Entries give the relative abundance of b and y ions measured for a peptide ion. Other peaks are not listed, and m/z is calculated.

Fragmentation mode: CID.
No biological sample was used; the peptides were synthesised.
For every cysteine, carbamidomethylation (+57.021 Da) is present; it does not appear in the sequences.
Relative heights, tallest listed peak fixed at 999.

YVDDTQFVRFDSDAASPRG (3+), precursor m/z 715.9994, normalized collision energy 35
mass=263.139 h=40 ann=b(2)
mass=329.193 h=20 ann=y(3)
mass=378.166 h=10 ann=b(3)
mass=416.225 h=70 ann=y(4)
mass=487.262 h=100 ann=y(5)
mass=493.193 h=20 ann=b(4)
mass=558.299 h=80 ann=y(6)
mass=562.772 h=30 ann=b(9)^2
mass=589.781 h=120 ann=y(11)^2
mass=594.241 h=20 ann=b(5)
mass=636.306 h=20 ann=b(10)^2
mass=639.315 h=60 ann=y(12)^2
mass=673.326 h=40 ann=y(7)
mass=693.820 h=100 ann=b(11)^2
mass=737.336 h=30 ann=b(12)^2
mass=760.358 h=70 ann=y(8)
mass=776.879 h=80 ann=y(14)^2
mass=794.849 h=70 ann=b(13)^2
mass=827.403 h=90 ann=y(15)^2
mass=830.368 h=100 ann=b(14)^2
mass=865.886 h=80 ann=b(15)^2
mass=869.368 h=20 ann=b(7)
mass=875.385 h=30 ann=y(9)
mass=884.916 h=100 ann=y(16)^2
mass=909.402 h=40 ann=b(16)^2
mass=942.430 h=999 ann=y(17)^2
mass=968.436 h=50 ann=b(8)
mass=991.964 h=50 ann=y(18)^2
mass=1022.454 h=30 ann=y(10)
mass=1124.537 h=20 ann=b(9)

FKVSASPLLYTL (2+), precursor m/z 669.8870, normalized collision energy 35
mass=233.150 h=170 ann=y(2)
mass=276.171 h=90 ann=b(2)
mass=375.239 h=30 ann=b(3)
mass=396.213 h=150 ann=y(3)
mass=462.271 h=50 ann=b(4)
mass=472.284 h=10 ann=b(9)^2
mass=509.297 h=50 ann=y(4)
mass=533.308 h=210 ann=b(5)
mass=553.816 h=50 ann=b(10)^2
mass=596.353 h=140 ann=y(11)^2
mass=604.340 h=999 ann=b(11)^2
mass=620.340 h=300 ann=b(6)
mass=622.381 h=20 ann=y(5)
mass=717.393 h=10 ann=b(7)
mass=719.434 h=290 ann=y(6)
mass=806.466 h=260 ann=y(7)
mass=830.477 h=110 ann=b(8)
mass=877.503 h=40 ann=y(8)
mass=943.561 h=500 ann=b(9)
mass=964.535 h=50 ann=y(9)
mass=1063.603 h=150 ann=y(10)
mass=1106.625 h=589 ann=b(10)
mass=1207.672 h=30 ann=b(11)

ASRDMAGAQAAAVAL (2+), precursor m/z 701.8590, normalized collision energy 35
mass=302.207 h=20 ann=y(3)
mass=315.178 h=10 ann=b(3)
mass=373.245 h=30 ann=y(4)
mass=430.204 h=10 ann=b(4)
mass=444.282 h=20 ann=y(5)
mass=480.222 h=10 ann=b(10)^2
mass=515.319 h=110 ann=y(6)
mass=551.259 h=500 ann=b(12)^2
mass=561.245 h=30 ann=b(5)
mass=600.793 h=999 ann=b(13)^2
mass=622.824 h=30 ann=y(13)^2
mass=632.282 h=40 ann=b(6)
mass=636.312 h=819 ann=b(14)^2
mass=643.377 h=60 ann=y(7)
mass=666.340 h=20 ann=y(14)^2
mass=689.304 h=10 ann=b(7)
mass=760.341 h=50 ann=b(8)
mass=771.436 h=20 ann=y(9)
mass=842.473 h=20 ann=y(10)
mass=888.399 h=70 ann=b(9)
mass=959.436 h=60 ann=b(10)
mass=1030.474 h=90 ann=b(11)
mass=1101.511 h=160 ann=b(12)
mass=1200.579 h=40 ann=b(13)